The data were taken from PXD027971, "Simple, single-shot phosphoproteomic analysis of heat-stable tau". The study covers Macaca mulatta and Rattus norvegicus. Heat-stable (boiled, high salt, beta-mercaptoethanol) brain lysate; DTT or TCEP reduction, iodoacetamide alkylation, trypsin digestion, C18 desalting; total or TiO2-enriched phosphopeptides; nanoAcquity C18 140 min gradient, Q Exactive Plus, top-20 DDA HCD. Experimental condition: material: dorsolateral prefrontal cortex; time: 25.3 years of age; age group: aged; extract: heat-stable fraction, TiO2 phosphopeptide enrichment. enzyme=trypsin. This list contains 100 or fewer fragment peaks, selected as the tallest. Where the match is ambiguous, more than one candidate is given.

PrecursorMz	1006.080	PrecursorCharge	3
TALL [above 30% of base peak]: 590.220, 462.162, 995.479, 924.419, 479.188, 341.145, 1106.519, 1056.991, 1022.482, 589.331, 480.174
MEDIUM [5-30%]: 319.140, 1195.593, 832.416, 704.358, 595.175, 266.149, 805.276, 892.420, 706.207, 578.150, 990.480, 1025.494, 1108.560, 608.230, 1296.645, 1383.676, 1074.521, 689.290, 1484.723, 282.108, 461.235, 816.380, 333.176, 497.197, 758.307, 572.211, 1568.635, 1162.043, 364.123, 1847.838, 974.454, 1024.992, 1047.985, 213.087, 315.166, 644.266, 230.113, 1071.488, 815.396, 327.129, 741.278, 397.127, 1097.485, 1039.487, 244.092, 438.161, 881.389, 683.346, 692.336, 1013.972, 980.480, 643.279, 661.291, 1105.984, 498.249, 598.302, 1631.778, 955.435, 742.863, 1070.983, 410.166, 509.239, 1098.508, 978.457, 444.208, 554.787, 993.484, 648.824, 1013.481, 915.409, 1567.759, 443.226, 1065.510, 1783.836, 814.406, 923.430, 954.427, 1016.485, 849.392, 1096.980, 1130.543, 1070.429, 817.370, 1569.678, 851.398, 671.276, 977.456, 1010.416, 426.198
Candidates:
* QSS[+79.9663]PDQVS[+79.9663]PVSEMTSTSLYQDKQEGK - 60%
* QS[+79.9663]SPDQVS[+79.9663]PVSEMTSTSLYQDKQEGK - 20%
* QSS[+79.9663]PDQVSPVS[+79.9663]EMTSTSLYQDKQEGK - 5%
Measured neutral mass: 3015.218 Da
Peak identities, taking the likeliest candidate: 315.166 (y3-H2O), 333.176 (y3), 341.145 (PDQ internal), 443.226 (y4-H2O), 444.208 (y4-NH3), 461.235 (y4), 497.197 (b5-H3PO4), 554.787 (y9^2), 578.150 (b5-NH3), 589.331 (y5), 595.175 (b5), 598.302 (y10^2), 648.824 (y11^2), 692.336 (y12^2), 704.358 (y6), 706.207 (b6-NH3), 742.863 (y13^2), 805.276 (b7-NH3), 814.406 (y7-H2O), 815.396 (y7-NH3), 832.416 (y7), 978.457 (y8-NH3), 995.479 (y8), 1108.560 (y9), 1195.593 (y10), 1296.645 (y11), 1383.676 (y12), 1484.723 (y13)